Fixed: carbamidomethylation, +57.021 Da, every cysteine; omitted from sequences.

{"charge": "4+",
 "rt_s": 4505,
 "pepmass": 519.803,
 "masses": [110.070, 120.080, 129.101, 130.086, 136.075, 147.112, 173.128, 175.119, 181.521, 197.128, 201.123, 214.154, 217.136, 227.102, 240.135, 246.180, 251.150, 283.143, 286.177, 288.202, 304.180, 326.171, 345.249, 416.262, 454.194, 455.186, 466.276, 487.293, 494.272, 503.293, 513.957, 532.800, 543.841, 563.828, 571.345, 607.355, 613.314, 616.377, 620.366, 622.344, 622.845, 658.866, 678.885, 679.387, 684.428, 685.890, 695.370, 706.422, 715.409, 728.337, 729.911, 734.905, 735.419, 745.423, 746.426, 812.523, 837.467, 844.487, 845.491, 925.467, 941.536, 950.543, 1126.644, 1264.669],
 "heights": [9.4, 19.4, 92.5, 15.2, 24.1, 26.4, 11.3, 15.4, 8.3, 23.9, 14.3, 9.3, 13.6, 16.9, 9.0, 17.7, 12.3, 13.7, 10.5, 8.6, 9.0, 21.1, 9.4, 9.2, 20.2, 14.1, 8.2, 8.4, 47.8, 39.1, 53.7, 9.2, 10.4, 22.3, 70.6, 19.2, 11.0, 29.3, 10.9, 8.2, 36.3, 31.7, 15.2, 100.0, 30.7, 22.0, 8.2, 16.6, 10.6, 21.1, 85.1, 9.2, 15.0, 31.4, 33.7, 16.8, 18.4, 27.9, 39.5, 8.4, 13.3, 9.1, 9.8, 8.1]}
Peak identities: y1 +K (147.112), y2 +V (246.180), y3 +V (345.249), y3++ (173.128), y5 +PE (571.345), y5++ (286.177), y6 +L (684.428), y7 +K (812.523), y10 +NAE (1126.644), y10++ (563.828), y11++ +I (620.366), y12++ +M (685.890), y13++ +V (735.419), b4 (494.272), b5 +L (607.355), b5++ (304.180), b6 +V (706.422), b7 +M (837.467), b8 +I (950.543), b9++ +N (532.800), b11 +AE (1264.669), y1-H2O (129.101), y1-NH3 (130.086), b2-NH3 (227.102), a4 (466.276), int. PEV (326.171), imm(H) (110.070)
Assignment: DKLHLVMINAEKLPEVVK, 99%
Modifications: none
Calculated monoisotopic mass: 2075.1813 Da
Organism: Toxoplasma gondii
Precursor neutral mass: 2075.183 Da

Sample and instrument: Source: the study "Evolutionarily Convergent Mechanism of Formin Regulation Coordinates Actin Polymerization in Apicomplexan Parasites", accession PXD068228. The sample is from Toxoplasma gondii ME49. The digesting enzyme was trypsin. Acquisition instrument: Orbitrap Eclipse.